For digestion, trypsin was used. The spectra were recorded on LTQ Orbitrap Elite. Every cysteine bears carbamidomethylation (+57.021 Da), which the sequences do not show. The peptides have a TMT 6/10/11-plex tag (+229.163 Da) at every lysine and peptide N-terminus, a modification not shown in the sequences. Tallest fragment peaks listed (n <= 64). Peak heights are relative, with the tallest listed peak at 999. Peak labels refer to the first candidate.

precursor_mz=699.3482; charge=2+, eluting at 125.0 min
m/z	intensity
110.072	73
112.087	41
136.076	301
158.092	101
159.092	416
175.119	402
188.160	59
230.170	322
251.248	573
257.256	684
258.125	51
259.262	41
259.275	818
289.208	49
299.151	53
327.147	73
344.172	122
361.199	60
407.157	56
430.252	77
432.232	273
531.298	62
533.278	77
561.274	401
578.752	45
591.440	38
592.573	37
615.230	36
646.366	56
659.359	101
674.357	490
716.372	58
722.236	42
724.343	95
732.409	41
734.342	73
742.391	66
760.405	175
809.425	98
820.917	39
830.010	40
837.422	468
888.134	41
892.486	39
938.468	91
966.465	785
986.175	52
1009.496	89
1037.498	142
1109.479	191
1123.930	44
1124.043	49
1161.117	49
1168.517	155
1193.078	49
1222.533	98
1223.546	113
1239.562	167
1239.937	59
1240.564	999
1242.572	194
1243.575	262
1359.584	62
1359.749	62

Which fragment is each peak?
- y1, 175.119
- y2, 361.199
- y5, 724.343
- b2, 432.232
- b3, 561.274
- b4, 674.357
- b5, 837.422
- b6, 966.465
- b7, 1037.498
- y1-NH3, 158.092
- y2-NH3, 344.172
- a1, 289.208
- a3, 533.278
- a4, 646.366
- a5, 809.425
- a6, 938.468
- imm(R-NH3), 112.087
- imm(Y), 136.076
- imm(W), 159.092
- whole tag, 230.170

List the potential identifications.
SDELYEAWR [very high]

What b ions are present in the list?
b2, b3, b4, b5, b6 and b7.

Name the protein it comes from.
Glucose-6-phosphate 1-dehydrogenase (MGAL_10B052569, A0A8B6F4F8), residues 488 to 496.

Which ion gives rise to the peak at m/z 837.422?
Assignment for m/z 837.422: b5, i.e. the first 5 residues (SDELY), charge 1+.

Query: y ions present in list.
y1, y2 and y5.